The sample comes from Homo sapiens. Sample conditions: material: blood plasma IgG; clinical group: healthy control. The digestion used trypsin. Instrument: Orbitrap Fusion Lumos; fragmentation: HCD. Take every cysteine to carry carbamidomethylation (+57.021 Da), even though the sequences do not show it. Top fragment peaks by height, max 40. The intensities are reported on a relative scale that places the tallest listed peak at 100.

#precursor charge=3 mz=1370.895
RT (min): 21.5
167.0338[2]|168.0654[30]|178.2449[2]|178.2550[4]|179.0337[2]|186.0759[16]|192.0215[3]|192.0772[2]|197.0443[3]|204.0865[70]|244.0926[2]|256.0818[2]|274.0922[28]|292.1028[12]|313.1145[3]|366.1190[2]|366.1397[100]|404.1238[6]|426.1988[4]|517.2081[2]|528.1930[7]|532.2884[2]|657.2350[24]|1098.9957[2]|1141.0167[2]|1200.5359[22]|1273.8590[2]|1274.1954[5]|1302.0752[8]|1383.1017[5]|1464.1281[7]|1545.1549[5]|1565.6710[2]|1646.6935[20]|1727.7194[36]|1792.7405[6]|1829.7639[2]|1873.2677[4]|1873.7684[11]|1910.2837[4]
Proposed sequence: DQCIVDDITYNVN(HexNAc4Hex5NeuAc1)DTFHK
Match probability: 0.90
Other possibilities: none
Calculated mass: 4109.6564 Da
Matched intensity: 74%
Bonds covered: 4 of 17
Protein: Fibronectin (FN1, P02751)
Location: 516-533
Precursor neutral mass: 4109.663 Da
Peak labels:
m/z 366.14: HexHexNAc oxonium
m/z 204.09: HexNAc oxonium
m/z 168.07: HexNAc-2H2O oxonium
m/z 274.09: NeuAc-H2O oxonium
m/z 657.24: HexHexNAcNeuAc oxonium
m/z 1200.54: Y1++
m/z 186.08: HexNAc-H2O oxonium
m/z 292.10: NeuAc oxonium
m/z 1302.08: Y2++
m/z 1464.13: Y4++
m/z 528.19: Hex2HexNAc oxonium
m/z 404.12: b3
m/z 1545.15: Y5++
m/z 1383.10: Y3++
m/z 517.21: b4
m/z 244.09: b2
m/z 1099.00: Y0++
m/z 532.29: y4